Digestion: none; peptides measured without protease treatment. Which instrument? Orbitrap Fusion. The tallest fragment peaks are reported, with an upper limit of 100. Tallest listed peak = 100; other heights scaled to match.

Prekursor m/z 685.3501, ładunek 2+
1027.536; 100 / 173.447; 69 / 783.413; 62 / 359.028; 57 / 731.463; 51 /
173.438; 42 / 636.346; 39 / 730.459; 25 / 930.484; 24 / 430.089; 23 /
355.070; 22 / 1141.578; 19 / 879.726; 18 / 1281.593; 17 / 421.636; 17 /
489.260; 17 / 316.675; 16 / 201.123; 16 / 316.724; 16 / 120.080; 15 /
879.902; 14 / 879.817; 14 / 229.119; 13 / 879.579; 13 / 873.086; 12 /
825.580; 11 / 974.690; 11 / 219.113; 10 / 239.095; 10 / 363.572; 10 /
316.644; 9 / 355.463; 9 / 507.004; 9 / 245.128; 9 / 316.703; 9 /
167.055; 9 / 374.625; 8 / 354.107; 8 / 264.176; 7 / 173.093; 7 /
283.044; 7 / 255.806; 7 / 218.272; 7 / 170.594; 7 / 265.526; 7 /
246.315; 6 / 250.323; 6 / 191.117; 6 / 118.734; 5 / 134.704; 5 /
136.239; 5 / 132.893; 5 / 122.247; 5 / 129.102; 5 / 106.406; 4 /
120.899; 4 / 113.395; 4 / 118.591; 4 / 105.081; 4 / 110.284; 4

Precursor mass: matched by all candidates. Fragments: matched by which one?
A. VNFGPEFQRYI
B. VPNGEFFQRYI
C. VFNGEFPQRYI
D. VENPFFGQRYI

VENPFFGQRYI, option D. In terms of matched b and y ions, the counts are 0 for A, 0 for B, 0 for C and 6 for D.

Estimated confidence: 99%
Explained peaks: 120.080 immonium F, 201.123 a2, 229.119 b2, 489.260 internal-FGQR, 636.346 y5, 783.413 y6, 930.484 y7, 1027.536 y8, 1141.578 y9